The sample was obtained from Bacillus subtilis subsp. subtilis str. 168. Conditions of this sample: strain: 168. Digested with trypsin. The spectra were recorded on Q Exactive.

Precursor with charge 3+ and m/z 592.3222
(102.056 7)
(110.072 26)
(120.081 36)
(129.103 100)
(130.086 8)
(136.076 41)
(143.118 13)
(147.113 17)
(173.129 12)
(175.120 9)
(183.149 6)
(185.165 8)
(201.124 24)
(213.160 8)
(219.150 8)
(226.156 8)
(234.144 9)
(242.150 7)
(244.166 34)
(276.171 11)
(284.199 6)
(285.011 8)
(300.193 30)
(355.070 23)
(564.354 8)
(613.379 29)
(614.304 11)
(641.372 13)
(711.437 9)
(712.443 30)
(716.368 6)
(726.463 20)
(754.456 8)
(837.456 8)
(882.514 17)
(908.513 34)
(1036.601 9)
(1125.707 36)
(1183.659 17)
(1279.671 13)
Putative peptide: KRNEILQLM(ox)M(ox)IEPK
ID confidence: very likely
Explained intensity: 37%
Cleavages seen: 5 of 13
Explained peaks: y1-H2O = 129.103; y2 = 244.166; a5 = 613.379; a6 = 726.463; y1 = 147.113; b7 = 882.514; b5 = 641.372; b6 = 754.456; y1-NH3 = 130.086; y2-H2O = 226.156; imm. E = 102.056; y6-CH4SO = 716.368